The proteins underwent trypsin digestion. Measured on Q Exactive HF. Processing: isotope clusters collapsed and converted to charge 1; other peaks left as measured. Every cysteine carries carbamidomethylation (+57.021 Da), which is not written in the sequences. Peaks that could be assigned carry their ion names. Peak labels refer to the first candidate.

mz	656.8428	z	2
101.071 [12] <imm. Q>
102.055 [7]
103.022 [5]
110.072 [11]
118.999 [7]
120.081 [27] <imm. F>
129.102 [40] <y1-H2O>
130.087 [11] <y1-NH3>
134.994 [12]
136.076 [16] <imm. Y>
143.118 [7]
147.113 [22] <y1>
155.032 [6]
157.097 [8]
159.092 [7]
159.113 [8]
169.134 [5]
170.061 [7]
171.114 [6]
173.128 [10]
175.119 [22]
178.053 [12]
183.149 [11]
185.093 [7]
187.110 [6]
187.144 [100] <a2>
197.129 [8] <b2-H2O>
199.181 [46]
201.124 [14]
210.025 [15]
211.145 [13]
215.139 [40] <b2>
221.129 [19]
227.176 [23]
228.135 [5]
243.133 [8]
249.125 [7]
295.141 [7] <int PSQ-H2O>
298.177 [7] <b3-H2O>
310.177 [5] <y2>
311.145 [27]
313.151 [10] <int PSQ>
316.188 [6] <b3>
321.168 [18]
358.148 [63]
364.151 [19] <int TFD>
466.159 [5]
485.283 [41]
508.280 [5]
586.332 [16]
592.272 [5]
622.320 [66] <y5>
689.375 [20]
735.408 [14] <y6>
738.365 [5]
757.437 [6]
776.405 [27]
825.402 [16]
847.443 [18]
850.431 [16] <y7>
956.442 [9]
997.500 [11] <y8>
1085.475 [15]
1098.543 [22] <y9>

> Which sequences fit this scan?
TITFDIPSQYK
Confidence: 0.99

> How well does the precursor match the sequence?
Theory gives m/z 656.8428; the error is then 0.0 ppm.

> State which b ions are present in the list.
b2 and b3.

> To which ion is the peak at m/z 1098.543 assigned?
Peak m/z 1098.543 -> y9: the last 9 residues (TFDIPSQYK), charge 1+.